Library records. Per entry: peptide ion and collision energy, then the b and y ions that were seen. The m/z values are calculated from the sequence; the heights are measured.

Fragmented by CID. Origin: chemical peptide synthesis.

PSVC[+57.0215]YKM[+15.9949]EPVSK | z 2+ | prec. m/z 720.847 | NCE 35
234.145 23 y2
284.160 14 b3
333.213 4 y3
368.178 1 b6^2+
430.266 92 y4
441.696 1 b7^2+
444.191 15 b4
499.255 4 y8^2+
506.217 6 b8^2+
554.744 6 b9^2+
559.309 16 y5
579.270 55 y9^2+
604.278 16 b10^2+
607.254 18 b5
628.804 68 y10^2+
647.794 39 b11^2+
672.320 77 y11^2+
706.344 49 y6
735.349 24 b6
834.439 40 y7
882.385 7 b7
997.502 58 y8
1011.427 100 b8
1108.480 5 b9
1157.533 60 y9
1207.549 55 b10
1256.601 9 y10
1294.581 10 b11
1343.633 4 y11

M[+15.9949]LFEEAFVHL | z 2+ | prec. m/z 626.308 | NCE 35
261.127 31 b2
269.161 21 y2
358.192 1 y6^2+
368.229 11 y3
408.195 59 b3
422.714 1 y7^2+
496.248 10 y8^2+
515.298 50 y4
537.238 16 b4
552.790 2 y9^2+
560.760 59 b9^2+
586.335 37 y5
666.280 11 b5
715.377 35 y6
737.317 23 b6
844.420 70 y7
884.386 7 b7
983.454 16 b8
991.488 100 y8
1104.572 3 y9

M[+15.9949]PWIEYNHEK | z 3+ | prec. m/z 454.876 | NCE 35
147.113 2 y1
207.111 2 y3^2+
245.095 5 b2
264.132 1 y4^2+
276.155 8 y2
345.664 26 y5^2+
410.185 67 y6^2+
413.214 16 y3
431.175 5 b3
466.727 68 y7^2+
527.257 11 y4
544.237 12 b8^2+
544.259 12 b4
559.767 28 y8^2+
608.293 100 y9^2+
608.758 100 b9^2+
673.301 13 b5
690.321 15 y5
819.363 7 y6
836.365 2 b6
932.447 2 y7
950.408 1 b7

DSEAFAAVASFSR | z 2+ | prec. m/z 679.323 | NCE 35
203.066 1 b2
262.151 10 y2
332.109 3 b3
369.201 1 y7^2+
403.146 10 b4
409.219 46 y3
478.253 7 y9^2+
496.251 100 y4
550.214 21 b5
567.289 84 y5
578.293 5 y11^2+
621.251 30 b6
666.357 27 y6
692.289 23 b7
737.394 47 y7
791.357 59 b8
808.431 51 y8
862.394 85 b9
949.426 36 b10
955.500 30 y9
1026.537 10 y10
1096.495 4 b11
1155.579 1 y11
1183.527 10 b12

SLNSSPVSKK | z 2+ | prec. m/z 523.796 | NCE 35
147.113 1 y1
201.123 21 b2
275.208 3 y2
315.166 5 b3
323.200 2 y6^2+
362.240 12 y3
366.716 3 y7^2+
402.198 6 b4
423.738 100 y8^2+
450.743 2 b9^2+
461.308 4 y4
480.280 17 y9^2+
489.230 6 b5
558.361 45 y5
586.283 2 b6
645.393 47 y6
685.352 3 b7
732.425 48 y7
772.384 2 b8
846.468 78 y8
900.479 7 b9
959.552 1 y9

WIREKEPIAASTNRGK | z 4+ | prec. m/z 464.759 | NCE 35
147.113 1 y1
158.764 4 y4^3+
204.134 1 y2
237.643 1 y4^2+
238.475 1 b5^3+
245.137 1 y7^3+
281.489 1 b6^3+
288.167 5 y5^2+
293.161 1 b4^2+
300.171 2 b2
306.510 3 y9^3+
313.840 1 b7^3+
331.683 17 y6^2+
338.861 94 y10^3+
351.534 1 b8^3+
357.208 8 b5^2+
360.235 3 y3
367.201 18 y7^2+
375.213 1 b9^3+
381.875 1 y11^3+
402.720 63 y8^2+
421.730 64 b6^2+
424.574 5 y12^3+
456.272 58 b3
459.262 4 y9^2+
470.256 1 b7^2+
474.278 10 y4
507.788 100 y10^2+
526.798 10 b8^2+
551.634 11 b14^3+
557.316 28 y15^3+
562.317 15 b9^2+
572.309 15 y11^2+
575.326 17 y5
585.314 6 b4
597.835 17 b10^2+
636.357 1 y12^2+
641.351 3 b11^2+
662.358 14 y6
713.409 20 b5
733.395 8 y7
778.929 1 y14^2+
804.432 10 y8
842.452 20 b6
855.458 1 b15^2+
917.516 1 y9

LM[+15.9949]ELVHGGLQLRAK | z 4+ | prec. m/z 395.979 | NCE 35
125.422 1 y3^3+
147.113 1 y1
163.117 1 y4^3+
218.150 1 y2
243.497 1 y6^3+
244.171 3 y4^2+
261.127 7 b2
262.505 2 y7^3+
281.512 1 y8^3+
308.200 1 y5^2+
327.198 17 y9^3+
360.221 6 y10^3+
364.742 2 y6^2+
370.194 7 b6^2+
374.251 3 y3
390.169 4 b3
397.916 1 y11^3+
398.705 1 b7^2+
421.764 28 y8^2+
427.215 2 b8^2+
455.255 2 b12^3+
478.934 7 b13^3+
487.335 6 y4
490.293 100 y9^2+
503.253 3 b4
539.828 11 y10^2+
547.787 1 b10^2+
596.370 12 y11^2+
602.322 3 b5
604.329 1 b11^2+
615.394 2 y5
660.891 3 y12^2+
682.379 1 b12^2+
728.478 1 y6
734.409 1 y13^2+
739.381 1 b6
785.499 1 y7
796.402 1 b7
842.521 1 y8
853.424 1 b8
966.508 1 b9

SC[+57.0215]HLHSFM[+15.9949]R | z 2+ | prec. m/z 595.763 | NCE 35
175.119 3 y1
248.070 4 b2
318.140 1 b5^2+
322.154 4 y2
347.160 2 y5^2+
385.129 32 b3
403.703 4 y6^2+
435.190 2 b7^2+
469.223 12 y3
472.232 100 y7^2+
498.213 47 b4
508.707 5 b8^2+
552.247 20 y8^2+
556.255 70 y4
635.272 31 b5
693.314 96 y5
722.304 9 b6
806.398 42 y6
869.372 4 b7
943.457 16 y7
1016.408 11 b8

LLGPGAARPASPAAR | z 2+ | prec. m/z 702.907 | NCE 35
227.175 6 b2
246.156 3 y2
284.197 3 b3
317.193 1 y3
335.188 2 y7^2+
381.250 1 b4
413.238 2 y8^2+
414.246 11 y4
417.253 22 b9^2+
438.271 8 b5
484.275 3 y10^2+
496.288 3 b11^2+
501.278 9 y5
509.308 5 b6
561.312 13 y12^2+
572.315 12 y6
580.333 8 b13^2+
580.345 8 b7
589.823 30 y13^2+
615.851 4 b14^2+
646.365 14 y14^2+
669.368 100 y7
736.446 28 b8
825.469 2 y8
833.499 2 b9
896.506 3 y9
904.536 7 b10
967.543 1 y10
991.568 15 b11
1024.565 1 y11
1088.621 1 b12
1121.617 1 y12
1159.658 7 b13
1178.639 2 y13
1230.695 37 b14
1291.723 1 y14